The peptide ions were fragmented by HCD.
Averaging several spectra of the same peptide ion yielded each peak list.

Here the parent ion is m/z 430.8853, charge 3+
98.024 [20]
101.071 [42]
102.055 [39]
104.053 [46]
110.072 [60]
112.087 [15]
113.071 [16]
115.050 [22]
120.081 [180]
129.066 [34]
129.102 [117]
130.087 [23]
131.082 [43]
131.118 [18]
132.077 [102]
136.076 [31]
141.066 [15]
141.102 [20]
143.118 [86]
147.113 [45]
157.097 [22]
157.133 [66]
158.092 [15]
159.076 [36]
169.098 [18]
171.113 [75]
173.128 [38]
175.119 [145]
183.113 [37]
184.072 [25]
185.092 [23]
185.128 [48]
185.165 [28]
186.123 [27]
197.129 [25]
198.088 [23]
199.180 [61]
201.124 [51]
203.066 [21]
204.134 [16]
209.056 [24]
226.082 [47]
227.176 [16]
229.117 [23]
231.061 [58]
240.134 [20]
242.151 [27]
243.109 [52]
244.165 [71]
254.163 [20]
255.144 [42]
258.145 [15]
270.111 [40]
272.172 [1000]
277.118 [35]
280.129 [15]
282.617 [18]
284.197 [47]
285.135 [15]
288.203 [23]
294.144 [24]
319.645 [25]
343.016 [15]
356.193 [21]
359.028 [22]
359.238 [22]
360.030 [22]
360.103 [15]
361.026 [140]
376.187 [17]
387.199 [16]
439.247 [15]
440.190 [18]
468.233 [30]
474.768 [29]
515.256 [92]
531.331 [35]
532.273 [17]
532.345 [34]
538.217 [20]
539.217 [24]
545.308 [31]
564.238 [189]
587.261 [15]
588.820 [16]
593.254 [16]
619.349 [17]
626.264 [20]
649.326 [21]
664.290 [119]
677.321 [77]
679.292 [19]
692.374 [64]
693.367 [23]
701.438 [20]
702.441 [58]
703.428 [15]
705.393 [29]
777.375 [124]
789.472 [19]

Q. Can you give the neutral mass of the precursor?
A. Applying (m/z − 1.00728) × 3 yields 1289.634 Da.

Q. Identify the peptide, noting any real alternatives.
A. NQIADLVGADPR + a sodium ion in place of a proton (+21.982 Da) (site open)
ID confidence: 0.99

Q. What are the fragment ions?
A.
101.071,Imm-Q
112.087,Imm-R-NH3
158.092,y1-NH3
175.119,y1
226.082,b2-NH3
243.109,b2
254.163,y2-H2O
255.144,y2-NH3
272.172,y2
356.193,b3
387.199,y3
468.233,y9++
515.256,y5
564.238,b5
649.326,a6
677.321,b6

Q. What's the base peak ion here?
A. The m/z 272.172 peak is y2, meaning the last 2 residues (PR), charge 1+.

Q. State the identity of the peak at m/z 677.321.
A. The annotation at m/z 677.321 is b6, which stands for the first 6 residues (NQIADL), charge 1+.

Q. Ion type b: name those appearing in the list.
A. b2, b3, b5 and b6.